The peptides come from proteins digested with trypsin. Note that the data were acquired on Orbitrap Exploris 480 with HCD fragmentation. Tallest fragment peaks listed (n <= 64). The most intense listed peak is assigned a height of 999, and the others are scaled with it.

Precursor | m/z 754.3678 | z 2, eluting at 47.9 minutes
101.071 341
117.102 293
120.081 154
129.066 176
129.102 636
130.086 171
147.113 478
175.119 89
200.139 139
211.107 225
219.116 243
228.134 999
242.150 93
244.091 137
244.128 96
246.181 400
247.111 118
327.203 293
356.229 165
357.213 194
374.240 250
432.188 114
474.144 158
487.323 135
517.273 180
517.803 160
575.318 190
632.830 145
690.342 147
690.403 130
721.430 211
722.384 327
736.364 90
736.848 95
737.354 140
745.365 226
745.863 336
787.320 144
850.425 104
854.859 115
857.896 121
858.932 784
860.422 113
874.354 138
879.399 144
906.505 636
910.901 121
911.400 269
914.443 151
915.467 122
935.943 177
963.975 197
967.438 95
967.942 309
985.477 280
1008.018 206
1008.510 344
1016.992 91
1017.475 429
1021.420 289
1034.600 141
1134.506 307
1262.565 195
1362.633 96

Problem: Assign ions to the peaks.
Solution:
a2 101.071
imm. F 120.081
b2 129.066
y1-H2O 129.102
y1-NH3 130.086
y1 147.113
internal QV-CO 200.139
internal QV 228.134
internal IQ 242.150
b3 244.091
internal DK 244.128
y2 246.181
y3-H2O 356.229
y3-NH3 357.213
y3 374.240
b5 474.144
y4 487.323
y9^2 517.803
y10^2 575.318
y11^2 632.830
y12^2 690.342
y6 721.430
p-H2O^2 745.365
p-NH3^2 745.863
b8 787.320
b9 874.354
y8 906.505
b10 1021.420
y9 1034.600
b11 1134.506
b12 1262.565

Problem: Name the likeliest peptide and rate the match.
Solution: GADDDKGQSFIQVK
Estimated probability: 90%